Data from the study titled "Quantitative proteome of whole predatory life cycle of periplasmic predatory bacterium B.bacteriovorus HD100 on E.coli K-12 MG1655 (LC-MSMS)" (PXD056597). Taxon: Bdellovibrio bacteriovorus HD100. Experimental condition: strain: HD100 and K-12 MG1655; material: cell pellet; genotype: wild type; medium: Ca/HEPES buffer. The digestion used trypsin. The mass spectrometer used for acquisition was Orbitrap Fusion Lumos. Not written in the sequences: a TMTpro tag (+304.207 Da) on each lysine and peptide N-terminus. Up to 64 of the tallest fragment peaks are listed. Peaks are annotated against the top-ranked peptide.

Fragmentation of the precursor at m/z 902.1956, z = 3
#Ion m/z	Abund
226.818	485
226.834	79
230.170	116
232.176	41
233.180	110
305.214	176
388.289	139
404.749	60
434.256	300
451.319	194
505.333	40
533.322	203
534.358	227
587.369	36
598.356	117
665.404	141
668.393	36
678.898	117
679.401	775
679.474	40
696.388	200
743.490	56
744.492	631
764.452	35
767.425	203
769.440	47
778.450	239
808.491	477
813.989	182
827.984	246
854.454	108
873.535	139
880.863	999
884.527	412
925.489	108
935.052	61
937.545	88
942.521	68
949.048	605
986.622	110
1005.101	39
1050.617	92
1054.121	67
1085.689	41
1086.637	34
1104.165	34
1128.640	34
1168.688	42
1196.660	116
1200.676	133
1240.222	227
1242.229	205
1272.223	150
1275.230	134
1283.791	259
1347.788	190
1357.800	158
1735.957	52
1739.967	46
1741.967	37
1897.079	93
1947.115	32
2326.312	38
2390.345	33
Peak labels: 451.319 = y(1); 598.356 = y(2); 808.491 = y(4); 404.749 = y(4)^2; 1050.617 = y(6); 1347.788 = y(9); 1005.101 = y(13)^2; 1086.637 = y(14)^2; 434.256 = b(1); 533.322 = b(2); 696.388 = b(3); 767.425 = b(4); 854.454 = b(5); 925.489 = b(6); 1357.800 = b(7); 679.401 = b(7)^2; 778.450 = b(9)^2; 827.984 = b(10)^2; 884.527 = b(11)^2; 1897.079 = b(12); 949.048 = b(12)^2; 1054.121 = b(14)^2; 534.358 = y(2)-CH4SO; 744.492 = y(4)-CH4SO; 873.535 = y(5)-CH4SO; 986.622 = y(6)-CH4SO; 1085.689 = y(7)-CH4SO; 1283.791 = y(9)-CH4SO; 769.440 = b(9)-H2O^2; 505.333 = a(2); 668.393 = a(3); 880.863 = precursor-CH4SO^3; 305.214 = tag ion
Best candidate: EVYASAKPTVLEPIM[Oxidation]K [0.98]
Precursor mass error: -2.0 ppm
Matched intensity: 71%
Cleavages seen: 13 of 15
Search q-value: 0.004
Protein match: Elongation factor G 2 (fusA2, Q6MP77)
Protein positions: 594-609
Taxon: Bdellovibrio bacteriovorus
Measured neutral mass: 2703.565 Da